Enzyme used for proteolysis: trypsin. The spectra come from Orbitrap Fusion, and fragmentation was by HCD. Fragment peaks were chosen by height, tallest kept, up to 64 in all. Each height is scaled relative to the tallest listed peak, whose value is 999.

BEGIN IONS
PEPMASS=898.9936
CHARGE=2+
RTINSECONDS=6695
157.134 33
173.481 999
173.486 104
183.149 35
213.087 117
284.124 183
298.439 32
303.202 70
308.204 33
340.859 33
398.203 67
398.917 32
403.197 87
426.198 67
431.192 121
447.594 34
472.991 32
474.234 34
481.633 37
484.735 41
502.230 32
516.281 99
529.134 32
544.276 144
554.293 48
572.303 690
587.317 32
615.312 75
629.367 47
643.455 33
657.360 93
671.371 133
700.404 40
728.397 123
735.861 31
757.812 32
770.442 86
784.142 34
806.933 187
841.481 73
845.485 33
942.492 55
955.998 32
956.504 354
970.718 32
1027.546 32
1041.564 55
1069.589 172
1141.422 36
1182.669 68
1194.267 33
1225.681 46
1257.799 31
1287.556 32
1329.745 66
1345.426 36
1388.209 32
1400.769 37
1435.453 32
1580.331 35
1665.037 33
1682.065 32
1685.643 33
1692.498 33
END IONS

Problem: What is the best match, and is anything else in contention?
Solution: IAPDAFLLGEVVPGN(deam)GVK (0.95)

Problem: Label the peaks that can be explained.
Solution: 303.202 y3; 572.303 y6; 671.371 y7; 770.442 y8; 956.504 y10; 1069.589 y11; 1182.669 y12; 1329.745 y13; 1400.769 y14; 806.933 y16^2; 615.312 b6; 728.397 b7; 841.481 b8; 1027.546 b10; 1225.681 b12; 157.134 a2; 587.317 a6; 700.404 a7; 284.124 int APD; 426.198 int PGN(deam)GV; 431.192 int PDAF; 544.276 int PDAFL; 657.360 int PDAFLL

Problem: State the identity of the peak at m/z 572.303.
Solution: The peak at m/z 572.303 is the ion y6, which here means the last 6 residues (PGNGVK), charge 1+.